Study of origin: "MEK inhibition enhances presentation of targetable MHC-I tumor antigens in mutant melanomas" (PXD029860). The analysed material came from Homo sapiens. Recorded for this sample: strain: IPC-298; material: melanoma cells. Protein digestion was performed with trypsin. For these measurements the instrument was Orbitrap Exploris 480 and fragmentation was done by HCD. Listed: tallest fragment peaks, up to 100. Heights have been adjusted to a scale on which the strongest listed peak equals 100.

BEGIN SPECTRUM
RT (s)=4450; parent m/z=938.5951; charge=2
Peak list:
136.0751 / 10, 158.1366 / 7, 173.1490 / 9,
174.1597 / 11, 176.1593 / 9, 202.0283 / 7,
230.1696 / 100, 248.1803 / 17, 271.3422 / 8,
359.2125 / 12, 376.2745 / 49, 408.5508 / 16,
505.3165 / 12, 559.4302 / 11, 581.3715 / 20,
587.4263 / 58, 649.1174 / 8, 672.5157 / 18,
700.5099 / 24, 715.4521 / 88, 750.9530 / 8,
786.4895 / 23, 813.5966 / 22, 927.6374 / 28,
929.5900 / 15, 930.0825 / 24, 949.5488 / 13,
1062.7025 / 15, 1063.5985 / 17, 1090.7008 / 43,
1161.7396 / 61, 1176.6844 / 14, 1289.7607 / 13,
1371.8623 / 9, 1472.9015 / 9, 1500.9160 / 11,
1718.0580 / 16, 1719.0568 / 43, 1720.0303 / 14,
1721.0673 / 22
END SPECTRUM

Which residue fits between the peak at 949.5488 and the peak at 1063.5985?
Gap of 114.0497 observed, consistent with residue mass 114.0429 for asparagine (N).

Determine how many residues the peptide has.
The peptide has 10 residues.

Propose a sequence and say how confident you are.
[+229.1629]-K[+229.1629]LLNYAPLEK[+229.1629], probability 0.99

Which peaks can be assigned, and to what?
m/z 136.0751: Y immonium
m/z 230.1696: cleaved tag
m/z 376.2745: y1
m/z 505.3165: y2
m/z 559.4302: a1
m/z 581.3715: b6++
m/z 587.4263: b1
m/z 672.5157: a2
m/z 700.5099: b2
m/z 715.4521: y4
m/z 786.4895: y5
m/z 813.5966: b3
m/z 927.6374: b4
m/z 929.5900: p-H2O++
m/z 930.0825: p-NH3++
m/z 949.5488: y6
m/z 1062.7025: a5
m/z 1063.5985: y7
m/z 1090.7008: b5
m/z 1161.7396: b6
m/z 1176.6844: y8
m/z 1289.7607: y9
m/z 1371.8623: b8
m/z 1500.9160: b9

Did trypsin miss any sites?
Yes, 1: after K1.

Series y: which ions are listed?
y1, y2, y4, y5, y6, y7, y8 and y9.